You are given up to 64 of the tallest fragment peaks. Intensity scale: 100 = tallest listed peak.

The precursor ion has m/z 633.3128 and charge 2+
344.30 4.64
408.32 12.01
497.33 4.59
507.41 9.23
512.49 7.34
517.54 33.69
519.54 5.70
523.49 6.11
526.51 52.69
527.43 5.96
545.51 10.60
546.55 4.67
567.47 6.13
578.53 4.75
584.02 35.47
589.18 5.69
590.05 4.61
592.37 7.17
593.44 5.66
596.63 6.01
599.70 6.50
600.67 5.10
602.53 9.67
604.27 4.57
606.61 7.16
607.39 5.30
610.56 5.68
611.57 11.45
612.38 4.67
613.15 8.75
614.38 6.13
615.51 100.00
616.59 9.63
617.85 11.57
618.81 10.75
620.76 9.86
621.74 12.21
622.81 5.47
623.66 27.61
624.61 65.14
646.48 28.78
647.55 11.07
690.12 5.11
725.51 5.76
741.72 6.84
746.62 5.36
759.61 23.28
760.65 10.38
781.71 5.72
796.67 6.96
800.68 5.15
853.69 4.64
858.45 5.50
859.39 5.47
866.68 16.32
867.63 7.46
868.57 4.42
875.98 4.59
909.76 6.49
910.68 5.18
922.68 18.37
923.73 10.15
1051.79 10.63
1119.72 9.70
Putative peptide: VDEYITHNFK - 99%
Chemical formula: C58H84N14O18
Theoretical neutral mass: 1264.6088 Da
Explained intensity: 46%
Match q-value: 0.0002
Source protein: S-(hydroxymethyl)glutathione dehydrogenase (SELMODRAFT_118490, D8RRY0)
Species: Selaginella moellendorffii
Precursor neutral mass: 1264.611 Da
Peaks accounted for:
- precursor-18^2, 624.61
- y8^2, 526.51
- y9^2, 584.02
- y8-18^2, 517.54
- y5, 646.48
- y6, 759.61
- y7, 922.68
- y3, 408.32
- y5 isotope, 647.55
- y8, 1051.79
- y4, 545.51
- y6 isotope, 760.65
- y7 isotope, 923.73
- b9, 1119.72
- b5-18, 602.53
- b4, 507.41
- y4 isotope, 546.55
- b3, 344.30

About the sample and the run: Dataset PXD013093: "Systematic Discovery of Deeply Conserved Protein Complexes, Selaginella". The sample under study is from Selaginella moellendorffii. Sample conditions: run type: fraction series; material: green tissue; extract: native protein extract, size exclusion chromatography; fraction: SEC fraction 23. enzyme=trypsin. Acquired on Orbitrap Fusion Lumos. Low-resolution MS/MS; allow 0.5 m/z on fragment masses.